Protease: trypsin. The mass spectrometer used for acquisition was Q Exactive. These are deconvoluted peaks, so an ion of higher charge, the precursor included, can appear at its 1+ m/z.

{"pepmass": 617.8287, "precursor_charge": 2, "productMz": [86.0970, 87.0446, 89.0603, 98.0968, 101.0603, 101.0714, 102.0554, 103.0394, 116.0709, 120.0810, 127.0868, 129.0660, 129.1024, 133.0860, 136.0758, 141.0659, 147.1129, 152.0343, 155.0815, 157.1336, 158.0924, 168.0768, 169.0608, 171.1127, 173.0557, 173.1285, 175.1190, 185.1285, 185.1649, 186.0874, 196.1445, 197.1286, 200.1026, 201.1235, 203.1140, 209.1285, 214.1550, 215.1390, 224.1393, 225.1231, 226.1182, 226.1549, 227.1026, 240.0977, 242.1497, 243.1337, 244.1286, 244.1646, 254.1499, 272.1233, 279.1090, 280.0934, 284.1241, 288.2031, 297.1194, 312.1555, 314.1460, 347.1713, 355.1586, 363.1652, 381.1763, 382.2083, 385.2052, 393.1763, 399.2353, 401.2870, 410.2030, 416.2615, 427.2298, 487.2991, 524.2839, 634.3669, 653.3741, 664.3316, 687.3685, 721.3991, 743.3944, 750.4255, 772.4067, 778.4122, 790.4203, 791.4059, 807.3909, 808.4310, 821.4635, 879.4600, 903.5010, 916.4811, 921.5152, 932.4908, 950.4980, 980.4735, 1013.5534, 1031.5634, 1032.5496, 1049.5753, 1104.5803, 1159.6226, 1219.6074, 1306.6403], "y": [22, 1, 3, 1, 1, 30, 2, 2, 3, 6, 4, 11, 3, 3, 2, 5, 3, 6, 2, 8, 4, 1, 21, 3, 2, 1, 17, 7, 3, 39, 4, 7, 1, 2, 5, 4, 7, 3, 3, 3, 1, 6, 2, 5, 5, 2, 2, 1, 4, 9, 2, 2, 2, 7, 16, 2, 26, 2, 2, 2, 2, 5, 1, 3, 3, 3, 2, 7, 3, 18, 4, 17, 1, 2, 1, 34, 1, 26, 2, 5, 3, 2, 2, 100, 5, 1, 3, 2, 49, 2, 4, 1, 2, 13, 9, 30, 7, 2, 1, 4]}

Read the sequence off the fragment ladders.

A precursor at m/z 617.8287 with charge 2+ means a neutral mass of 1233.643 Da.

Series: y; read from: C-terminus; start: water plus a proton (19.018):
y1 175.1190: +156.1012 = R
y2 288.2031: +113.0841 = L/I
y3 416.2615: +128.0584 = Q
y4 487.2991: +71.0376 = A
y5 634.3669: +147.0678 = F
y6 721.3991: +87.0322 = S
y7 808.4310: +87.0319 = S
y8 921.5152: +113.0842 = L/I
y9 1049.5753: +128.0601 = Q
From the final y ion to the whole peptide (MH+): 185.07 = a gap that could be A + N, or G + Q

b ladder as read from the N-terminus, with a proton (1.007) as the base:
b2 186.0874: +185.0801 = a gap that could be A + N, or G + Q
b3 314.1460: +128.0586 = Q
b4 427.2298: +113.0838 = L/I

The steps fix (185.0801 Da)QLSSFAQLR, where a mass stands for residues that they leave open. I and L are not distinguished.

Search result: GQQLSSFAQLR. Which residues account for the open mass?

GQ weighs 185.080, for the gap of 185.0801.
The peptide's calculated mass is 1233.647 Da.

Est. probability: 0.99
Labelled peaks: {"imm L/I": 86.10, "imm Q": 101.07, "imm F": 120.08, "a2": 158.09, "b2-H2O": 168.08, "b2-NH3": 169.06, "int(LS-CO)": 173.13, "y1": 175.12, "b2": 186.09, "int(AQ)": 200.10, "int(LS)": 201.12, "int(QL-CO)": 214.16, "int(QL)": 242.15, "y2": 288.20, "b3-NH3": 297.12, "b3": 314.15, "int(FAQ)": 347.17, "int(SSFA)": 393.18, "y3-NH3": 399.24, "b4-NH3": 410.20, "y3": 416.26, "b4": 427.23, "y4": 487.30, "y5": 634.37, "y6": 721.40, "y7-H2O": 790.42, "y7-NH3": 791.41, "y7": 808.43, "y8-H2O": 903.50, "y8": 921.52, "y9-H2O": 1031.56, "y9-NH3": 1032.55, "y9": 1049.58, "y10-H2O": 1159.62}